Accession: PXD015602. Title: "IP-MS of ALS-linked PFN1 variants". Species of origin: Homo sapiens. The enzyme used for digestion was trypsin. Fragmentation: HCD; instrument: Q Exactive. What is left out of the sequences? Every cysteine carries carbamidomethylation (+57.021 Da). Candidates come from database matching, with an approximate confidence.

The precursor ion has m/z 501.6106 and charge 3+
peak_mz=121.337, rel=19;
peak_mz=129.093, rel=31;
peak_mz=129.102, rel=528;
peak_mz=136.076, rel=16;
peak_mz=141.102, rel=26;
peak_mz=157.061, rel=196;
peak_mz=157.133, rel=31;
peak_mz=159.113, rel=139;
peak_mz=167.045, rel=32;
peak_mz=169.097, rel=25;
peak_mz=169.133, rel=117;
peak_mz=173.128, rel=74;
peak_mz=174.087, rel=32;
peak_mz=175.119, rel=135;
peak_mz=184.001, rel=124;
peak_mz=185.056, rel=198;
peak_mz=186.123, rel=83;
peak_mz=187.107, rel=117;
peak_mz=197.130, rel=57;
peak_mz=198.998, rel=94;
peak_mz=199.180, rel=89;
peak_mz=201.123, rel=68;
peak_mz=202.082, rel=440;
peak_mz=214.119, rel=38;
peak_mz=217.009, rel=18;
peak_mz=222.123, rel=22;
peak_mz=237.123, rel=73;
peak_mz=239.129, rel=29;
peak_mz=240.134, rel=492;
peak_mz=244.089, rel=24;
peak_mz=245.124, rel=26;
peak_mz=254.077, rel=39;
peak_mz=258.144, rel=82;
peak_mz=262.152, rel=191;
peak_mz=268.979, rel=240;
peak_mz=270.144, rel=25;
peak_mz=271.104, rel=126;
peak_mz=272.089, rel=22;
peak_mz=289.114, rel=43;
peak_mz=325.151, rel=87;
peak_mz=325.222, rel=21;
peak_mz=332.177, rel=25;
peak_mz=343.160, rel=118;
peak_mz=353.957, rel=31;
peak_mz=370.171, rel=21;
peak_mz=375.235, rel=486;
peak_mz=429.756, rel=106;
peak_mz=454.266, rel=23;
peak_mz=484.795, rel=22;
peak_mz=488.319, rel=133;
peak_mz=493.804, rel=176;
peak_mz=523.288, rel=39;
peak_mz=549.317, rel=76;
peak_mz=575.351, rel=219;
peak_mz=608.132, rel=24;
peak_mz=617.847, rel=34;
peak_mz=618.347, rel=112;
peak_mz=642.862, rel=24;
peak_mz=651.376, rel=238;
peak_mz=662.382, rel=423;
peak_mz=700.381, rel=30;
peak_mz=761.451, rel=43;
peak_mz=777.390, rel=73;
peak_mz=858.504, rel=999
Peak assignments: 175.12 = y1 +R | 262.15 = y2 +S | 375.24 = y3 +L | 488.32 = y4 +I | 575.35 = y5 +S | 662.38 = y6 +S | 761.45 = y7 +V | 858.50 = y8 +P | 429.76 = y8++ | 493.80 = y9++ +K | 651.38 = y12++ +SVE | 202.08 = b2 +SN | 289.11 = b3 +S | 245.12 = y2-NH3 | 484.80 = y9-H2O++ | 549.32 = y10-H2O++ | 642.86 = y12-NH3++ | 185.06 = b2-NH3 | 271.10 = b3-H2O | 272.09 = b3-NH3 | 370.17 = b4-H2O | 174.09 = a2 | 159.11 = SV-CO internal | 169.10 = SV-H2O internal | 169.13 = PV-CO internal | 173.13 = SI-CO internal | 187.11 = SV internal | 197.13 = PV internal | 201.12 = SI internal | 240.13 = EK-H2O internal | 258.14 = EK internal | 325.22 = KPV internal | 454.27 = VEKP internal
Putative IDs:
1. SNSVEKPVSSILSR, secure, 99%
Precursor mass error: -0.0 ppm
Intensity explained: 70%
Order taken from the database: S1-N2, V4-E5